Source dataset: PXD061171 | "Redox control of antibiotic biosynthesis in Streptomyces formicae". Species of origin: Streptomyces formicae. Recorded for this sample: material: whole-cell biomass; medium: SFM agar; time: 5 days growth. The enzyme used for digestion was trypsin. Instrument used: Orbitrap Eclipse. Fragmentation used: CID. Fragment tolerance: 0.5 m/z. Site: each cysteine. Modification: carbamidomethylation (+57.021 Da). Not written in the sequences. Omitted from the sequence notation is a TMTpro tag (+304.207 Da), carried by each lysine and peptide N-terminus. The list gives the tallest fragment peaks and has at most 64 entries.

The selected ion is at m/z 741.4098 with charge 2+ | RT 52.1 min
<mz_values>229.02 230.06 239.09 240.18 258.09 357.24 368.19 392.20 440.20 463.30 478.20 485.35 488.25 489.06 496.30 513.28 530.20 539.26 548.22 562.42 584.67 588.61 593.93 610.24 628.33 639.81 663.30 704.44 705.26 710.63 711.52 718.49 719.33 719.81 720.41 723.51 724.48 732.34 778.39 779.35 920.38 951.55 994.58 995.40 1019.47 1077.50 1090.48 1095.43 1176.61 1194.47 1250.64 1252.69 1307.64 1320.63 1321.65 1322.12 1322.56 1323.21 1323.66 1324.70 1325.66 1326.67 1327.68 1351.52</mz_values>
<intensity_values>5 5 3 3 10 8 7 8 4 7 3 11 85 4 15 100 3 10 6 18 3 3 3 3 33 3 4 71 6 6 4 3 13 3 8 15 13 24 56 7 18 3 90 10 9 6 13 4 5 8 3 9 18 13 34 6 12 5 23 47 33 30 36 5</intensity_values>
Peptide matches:
- SAVTDTDTVIR [99%]
Modifications: only the fixed ones
Molecular formula: C56[13C]7H109N15[15N]2O23
Calculated monoisotopic mass: 1480.8058 Da
Precursor error: -0.5 ppm
Intensity explained: 45%
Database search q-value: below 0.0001
Source protein: Tryptophan--tRNA ligase (trpS, A0A291QEG7)
Taxon: Streptomyces formicae
Order taken from the database: T6-D7
Fragment ions: 392.20 (b1) | 463.30 (b2) | 488.25 (y4) | 489.06 (y4 13C) | 562.42 (b3) | 663.30 (b4) | 704.44 (y6) | 705.26 (y6 13C) | 732.34 (prec-H2O(2+)) | 778.39 (b5) | 779.35 (b5 13C) | 920.38 (y8) | 994.58 (b7) | 995.40 (b7 13C) | 1019.47 (y9) | 1077.50 (b8-H2O) | 1090.48 (y10) | 1095.43 (b8) | 1176.61 (b9-H2O) | 1194.47 (b9) | 1307.64 (b10)